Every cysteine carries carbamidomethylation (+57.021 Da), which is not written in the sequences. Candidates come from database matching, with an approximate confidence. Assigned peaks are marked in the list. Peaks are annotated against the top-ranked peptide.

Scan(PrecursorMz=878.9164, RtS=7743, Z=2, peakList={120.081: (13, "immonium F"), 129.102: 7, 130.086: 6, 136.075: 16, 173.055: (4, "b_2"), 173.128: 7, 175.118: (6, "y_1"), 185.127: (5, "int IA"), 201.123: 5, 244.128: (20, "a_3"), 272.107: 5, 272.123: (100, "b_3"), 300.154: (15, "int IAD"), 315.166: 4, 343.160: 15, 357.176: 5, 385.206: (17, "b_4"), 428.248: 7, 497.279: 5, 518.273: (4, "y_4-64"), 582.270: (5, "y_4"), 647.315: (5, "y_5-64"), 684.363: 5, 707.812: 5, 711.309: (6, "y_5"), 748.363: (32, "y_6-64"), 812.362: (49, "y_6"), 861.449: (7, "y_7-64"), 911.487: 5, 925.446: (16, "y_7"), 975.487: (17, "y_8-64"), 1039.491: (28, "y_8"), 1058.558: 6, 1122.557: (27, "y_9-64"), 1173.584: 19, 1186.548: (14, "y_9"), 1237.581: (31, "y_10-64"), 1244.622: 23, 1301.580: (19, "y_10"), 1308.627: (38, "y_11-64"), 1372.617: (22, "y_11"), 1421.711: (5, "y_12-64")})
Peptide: DGVIADFNITEM[Oxidation]M[Oxidation]IR, probability 99%
Modified residues: oxidation on M12 and oxidation on M13
Molecular formula: C74H121N19O26S2
Theoretical neutral mass: 1755.8172 Da
Mass error: +0.6 ppm
Intensity explained: 78%
Bonds covered: 11 of 14
Neutral mass: 1755.818 Da
Residues whose order the peaks leave open: D1-G2, M12-I14

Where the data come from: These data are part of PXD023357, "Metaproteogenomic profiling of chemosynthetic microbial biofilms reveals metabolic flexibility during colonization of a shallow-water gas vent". The peptides come from proteins digested with trypsin.